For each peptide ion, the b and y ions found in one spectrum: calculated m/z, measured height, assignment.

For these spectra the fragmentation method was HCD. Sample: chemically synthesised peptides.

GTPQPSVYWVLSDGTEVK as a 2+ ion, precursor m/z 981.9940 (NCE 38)
1579.800 (343) <y14>
1395.715 (119) <y12>
1296.647 (484) <y11>
1133.584 (559) <y10>
947.504 (717) <y9>
848.436 (999) <y8>
735.352 (843) <y7>
648.320 (355) <y6>
533.293 (776) <y5>
476.271 (73) <y4>
384.188 (84) <b4>
375.224 (97) <y3>
246.181 (279) <y2>
159.076 (79) <b2>
147.113 (270) <y1>

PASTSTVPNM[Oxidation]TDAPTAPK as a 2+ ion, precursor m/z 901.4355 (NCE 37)
1158.546 (326) <y11>
1061.493 (31) <y10>
800.415 (102) <y8>
699.367 (137) <y7>
644.325 (38) <b7>
584.340 (614) <y6>
579.777 (69) <y11++>
545.257 (71) <b6>
513.303 (991) <y5>
444.209 (78) <b5>
416.250 (52) <y4>
357.177 (388) <b4>
315.203 (228) <y3>
256.129 (579) <b3>
244.166 (999) <y2>
169.097 (766) <b2>
147.113 (154) <y1>

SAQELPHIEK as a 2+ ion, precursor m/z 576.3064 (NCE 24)
1005.500 (89) <b9>
993.536 (202) <y8>
876.457 (106) <b8>
865.478 (512) <y7>
763.373 (44) <b7>
736.435 (344) <y6>
623.351 (999) <y5>
532.790 (117) <y9++>
529.262 (202) <b5>
526.298 (42) <y4>
497.272 (633) <y8++>
416.178 (350) <b4>
389.239 (67) <y3>
287.135 (182) <b3>
276.155 (116) <y2>
159.076 (213) <b2>
147.113 (74) <y1>

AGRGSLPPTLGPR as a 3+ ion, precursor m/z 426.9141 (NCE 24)
837.458 (31) <b9>
737.430 (45) <y7>
640.378 (571) <y6>
639.357 (31) <b7>
542.305 (999) <b6>
475.775 (14) <b10++>
442.277 (194) <y4>
429.220 (40) <b5>
419.233 (63) <b9++>
369.219 (449) <y7++>
368.709 (58) <b8++>
329.193 (189) <y3>
320.182 (407) <b7++>
272.172 (21) <y2>
272.166 (21) <y5++>
271.656 (50) <b6++>
221.642 (16) <y4++>
175.119 (75) <y1>
129.066 (6) <b2>

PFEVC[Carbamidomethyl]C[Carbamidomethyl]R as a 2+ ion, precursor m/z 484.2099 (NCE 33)
870.360 (812) <y6>
723.291 (999) <y5>
594.249 (471) <y4>
495.180 (260) <y3>
435.683 (41) <y6++>
374.171 (245) <b3>
335.150 (63) <y2>
245.128 (414) <b2>
175.119 (435) <y1>

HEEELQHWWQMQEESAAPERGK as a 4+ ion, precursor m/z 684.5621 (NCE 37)
1275.554 (83) <b9>
1089.475 (110) <b8>
1073.522 (129) <y10>
944.480 (162) <y9>
903.396 (275) <b7>
896.381 (92) <b13++>
831.860 (157) <b12++>
815.437 (399) <y8>
767.830 (136) <b11++>
766.337 (300) <b6>
728.405 (227) <y7>
702.310 (585) <b10++>
657.368 (418) <y6>
638.281 (484) <b9++>
638.278 (484) <b5>
586.331 (999) <y5>
545.241 (322) <b8++>
525.194 (87) <b4>
489.278 (79) <y4>
452.201 (193) <b7++>
396.151 (42) <b3>
360.235 (88) <y3>
329.188 (61) <y6++>
293.669 (260) <y5++>
267.109 (171) <b2>
204.134 (23) <y2>
147.113 (146) <y1>

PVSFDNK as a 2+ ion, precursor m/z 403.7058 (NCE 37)
709.352 (136) <y6>
610.283 (430) <y5>
523.251 (123) <y4>
376.183 (335) <y3>
284.160 (167) <b3>
261.156 (999) <y2>
197.128 (819) <b2>
147.113 (722) <y1>

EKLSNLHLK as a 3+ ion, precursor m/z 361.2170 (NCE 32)
824.499 (27) <y7>
711.415 (756) <y6>
624.383 (282) <y5>
510.340 (320) <y4>
468.269 (26) <b8++>
412.753 (103) <y7++>
397.256 (884) <y3>
371.229 (51) <b3>
356.211 (155) <y6++>
312.695 (36) <y5++>
260.197 (717) <y2>
258.145 (60) <b2>
255.674 (88) <y4++>
199.132 (226) <y3++>
147.113 (999) <y1>

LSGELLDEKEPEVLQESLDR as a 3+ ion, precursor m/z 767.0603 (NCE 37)
1442.749 (103) <y12>
1314.654 (193) <y11>
1185.611 (761) <y10>
1088.558 (127) <y9>
959.516 (215) <y8>
860.447 (370) <y7>
747.363 (352) <y6>
619.305 (282) <y5>
500.271 (157) <b5>
490.262 (312) <y4>
387.187 (386) <b4>
258.145 (219) <b3>
201.123 (350) <b2>
175.119 (999) <y1>

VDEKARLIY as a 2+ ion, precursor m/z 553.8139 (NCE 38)
1007.552 (414) <y8>
892.525 (306) <y7>
812.462 (79) <b7>
763.482 (273) <y6>
699.378 (101) <b6>
635.388 (508) <y5>
564.350 (101) <y4>
504.280 (81) <y8++>
446.766 (114) <y7++>
406.735 (46) <b7++>
382.245 (79) <y6++>
350.193 (170) <b6++>
215.103 (217) <b2>
182.081 (999) <y1>

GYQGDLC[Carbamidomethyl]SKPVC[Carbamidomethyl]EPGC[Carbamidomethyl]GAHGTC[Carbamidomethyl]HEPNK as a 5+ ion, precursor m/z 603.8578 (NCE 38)
1521.632 (47) <y14>
1079.469 (130) <y9>
1037.432 (46) <b19++>
1003.917 (107) <y18++>
942.410 (250) <y8>
905.856 (70) <y16++>
885.388 (76) <y7>
796.348 (58) <b14++>
784.341 (87) <y6>
761.320 (477) <y14++>
712.793 (199) <y13++>
684.283 (136) <y12++>
669.614 (56) <y18+++>
637.263 (52) <y17+++>
624.310 (74) <y5>
540.238 (164) <y9++>
507.882 (147) <y14+++>
487.251 (99) <y4>
406.172 (47) <b4>
358.208 (999) <y3>
349.151 (62) <b3>
261.156 (205) <y2>
244.129 (126) <y4++>
221.092 (230) <b2>
147.113 (292) <y1>
131.081 (54) <y2++>

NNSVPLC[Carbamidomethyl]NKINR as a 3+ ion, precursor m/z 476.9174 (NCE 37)
1014.551 (358) <y8>
917.499 (352) <y7>
804.414 (902) <y6>
644.384 (374) <y5>
530.341 (164) <y4>
507.779 (999) <y8++>
459.253 (346) <y7++>
402.711 (262) <y6++>
402.246 (252) <y3>
289.162 (163) <y2>
229.093 (129) <b2>
175.119 (807) <y1>

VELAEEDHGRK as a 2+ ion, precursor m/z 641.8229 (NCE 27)
1054.528 (593) <y9>
941.444 (840) <y8>
870.406 (714) <y7>
786.352 (439) <b7>
741.364 (283) <y6>
592.289 (759) <y10++>
527.767 (999) <y9++>
497.294 (897) <y4>
342.202 (317) <b3>
229.118 (991) <b2>
147.113 (282) <y1>